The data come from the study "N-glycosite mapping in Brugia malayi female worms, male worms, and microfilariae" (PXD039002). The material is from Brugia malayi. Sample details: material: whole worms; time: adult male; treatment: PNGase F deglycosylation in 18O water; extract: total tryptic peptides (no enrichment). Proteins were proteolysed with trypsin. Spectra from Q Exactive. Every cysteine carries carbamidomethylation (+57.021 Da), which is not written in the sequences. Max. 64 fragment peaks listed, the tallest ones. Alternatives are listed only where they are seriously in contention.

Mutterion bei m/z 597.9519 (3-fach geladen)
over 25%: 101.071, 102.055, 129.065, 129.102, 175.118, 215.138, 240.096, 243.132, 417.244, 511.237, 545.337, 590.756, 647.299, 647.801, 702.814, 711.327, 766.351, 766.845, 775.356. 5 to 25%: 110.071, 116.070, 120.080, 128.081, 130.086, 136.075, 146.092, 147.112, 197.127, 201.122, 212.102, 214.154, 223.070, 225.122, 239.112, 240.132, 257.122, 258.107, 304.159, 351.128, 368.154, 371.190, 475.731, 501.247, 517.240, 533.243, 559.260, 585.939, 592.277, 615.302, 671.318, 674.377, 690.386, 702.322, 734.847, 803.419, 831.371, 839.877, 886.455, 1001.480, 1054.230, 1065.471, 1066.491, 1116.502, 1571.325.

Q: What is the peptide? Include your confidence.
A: IEQQLDDM[Oxidation]EEKLER
Assignment confidence: 99%

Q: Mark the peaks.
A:
Imm-Q 101.071
Imm-E 102.055
y1 175.118
a2 215.138
b2-H2O 225.122
int EQ-H2O 240.096
b2 243.132
int QQ 257.122
int EQ 258.107
y2 304.159
b3 371.190
y3 417.244
y7++ 475.731
y8-CH4SO++ 501.247
y12+++ 517.240
y8++ 533.243
y4 545.337
y9++ 590.756
precursor-NH3+++ 592.277
y10-CH4SO++ 615.302
y10++ 647.299
y10++ 13C 647.801
y5 674.377
y11-H2O++ 702.322
y11-NH3++ 702.814
y11++ 711.327
y12-H2O++ 766.351
y12-NH3++ 766.845
y12++ 775.356
y6 803.419
y13-NH3++ 831.371
y13++ 839.877
y7-CH4SO 886.455
y8-CH4SO 1001.480
y8 1065.471
y9-CH4SO 1116.502